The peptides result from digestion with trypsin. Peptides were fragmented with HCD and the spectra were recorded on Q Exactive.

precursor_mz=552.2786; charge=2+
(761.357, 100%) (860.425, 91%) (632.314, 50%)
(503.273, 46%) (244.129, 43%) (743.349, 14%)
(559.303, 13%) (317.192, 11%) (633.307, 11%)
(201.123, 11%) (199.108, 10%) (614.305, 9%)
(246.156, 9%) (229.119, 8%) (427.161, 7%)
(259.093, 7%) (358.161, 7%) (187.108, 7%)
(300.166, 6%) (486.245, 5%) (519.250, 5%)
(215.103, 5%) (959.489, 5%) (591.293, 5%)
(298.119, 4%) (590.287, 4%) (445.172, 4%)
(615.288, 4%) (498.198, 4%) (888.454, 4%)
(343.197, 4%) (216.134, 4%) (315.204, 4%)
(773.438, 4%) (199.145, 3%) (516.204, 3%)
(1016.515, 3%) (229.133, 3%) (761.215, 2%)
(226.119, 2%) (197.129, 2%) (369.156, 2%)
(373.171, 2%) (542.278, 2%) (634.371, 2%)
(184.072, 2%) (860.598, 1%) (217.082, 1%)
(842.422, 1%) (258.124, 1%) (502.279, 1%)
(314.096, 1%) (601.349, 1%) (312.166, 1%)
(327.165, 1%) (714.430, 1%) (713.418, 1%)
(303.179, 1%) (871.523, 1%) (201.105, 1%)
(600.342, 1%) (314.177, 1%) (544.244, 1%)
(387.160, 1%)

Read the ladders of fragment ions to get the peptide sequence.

The precursor at m/z 552.2786 with charge 2+ has a neutral mass of 1102.543 Da.

y series, C-terminal residue first, counted from water plus a proton (19.018):
y2 246.156: +227.138 = a mass that would fit A + R, or L/I + N, or Q + V
y3 317.192: +71.036 = A
y4 503.273: +186.081 = W
y5 632.314: +129.041 = E
y6 761.357: +129.043 = E
y7 860.425: +99.068 = V
y8 959.489: +99.064 = V
y9 1016.515: +57.026 = G
Remainder from the last y ion to MH+: 87.03 = S

The b-ion series, read from the N-terminus, with a start of 1.007 (one proton):
b? 244.129: +243.122 = a mass that would fit D + K, or R + S
b? 343.197: +99.068 = V

These singly charged ions give only part of the sequence: SGVVEEWA[227.138 Da].

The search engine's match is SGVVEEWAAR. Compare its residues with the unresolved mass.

Gap 227.138 -> AR (227.138)
Whole peptide: calculated 1102.541 Da, measured 1102.543.

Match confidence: almost certain
Assigned peaks: 199.145 -> VV internal | 201.123 -> VE-CO internal | 216.134 -> a3 | 226.119 -> b3-H2O | 229.119 -> VE internal | 229.133 -> y2-NH3 | 244.129 -> b3 | 246.156 -> y2 | 258.124 -> WA internal | 259.093 -> EE internal | 300.166 -> y3-NH3 | 315.204 -> a4 | 317.192 -> y3 | 343.197 -> b4 | 358.161 -> VEE internal | 427.161 -> EEW-H2O internal | 445.172 -> EEW internal | 486.245 -> y4-NH3 | 503.273 -> y4 | 614.305 -> y5-H2O | 615.288 -> y5-NH3 | 632.314 -> y5 | 743.349 -> y6-H2O | 761.357 -> y6 | 842.422 -> y7-H2O | 860.425 -> y7 | 959.489 -> y8 | 1016.515 -> y9